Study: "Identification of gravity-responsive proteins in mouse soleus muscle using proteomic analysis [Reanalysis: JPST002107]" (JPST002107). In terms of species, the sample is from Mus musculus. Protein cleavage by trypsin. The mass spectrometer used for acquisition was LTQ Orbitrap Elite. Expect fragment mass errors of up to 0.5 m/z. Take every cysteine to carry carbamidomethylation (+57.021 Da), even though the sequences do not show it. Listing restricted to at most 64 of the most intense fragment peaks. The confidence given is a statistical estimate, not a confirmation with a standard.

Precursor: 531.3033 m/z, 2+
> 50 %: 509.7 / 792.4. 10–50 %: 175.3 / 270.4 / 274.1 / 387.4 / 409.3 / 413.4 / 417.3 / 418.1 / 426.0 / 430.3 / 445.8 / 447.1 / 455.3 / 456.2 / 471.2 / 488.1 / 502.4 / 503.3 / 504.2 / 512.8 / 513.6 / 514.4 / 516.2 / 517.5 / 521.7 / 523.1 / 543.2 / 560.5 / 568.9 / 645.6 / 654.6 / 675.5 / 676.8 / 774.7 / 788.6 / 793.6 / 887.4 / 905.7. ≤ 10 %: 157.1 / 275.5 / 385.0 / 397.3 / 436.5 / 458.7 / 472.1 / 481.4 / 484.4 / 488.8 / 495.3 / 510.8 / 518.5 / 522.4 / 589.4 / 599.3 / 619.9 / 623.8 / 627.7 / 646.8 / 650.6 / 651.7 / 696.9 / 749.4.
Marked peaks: {"175.3": "y1", "274.1": "y2", "387.4": "y3", "516.2": "y4", "645.6": "y5", "792.4": "y6", "905.7": "y7", "270.4": "b2", "417.3": "b3", "675.5": "b5", "788.6": "b6", "522.4": "precursor-H2O²⁺", "793.6": "y6 iso1"}
Top candidate: (carb)-LLFEELVR
Confidence: probable
Alternative assignments: n/a
Mods: carbamylation on the N-terminus | Chemical formula: C49H80N12O14 | Precursor mass error: +0.3 ppm | Explained intensity: 34% | Bonds covered: 7 of 7 | Taxon: Mus musculus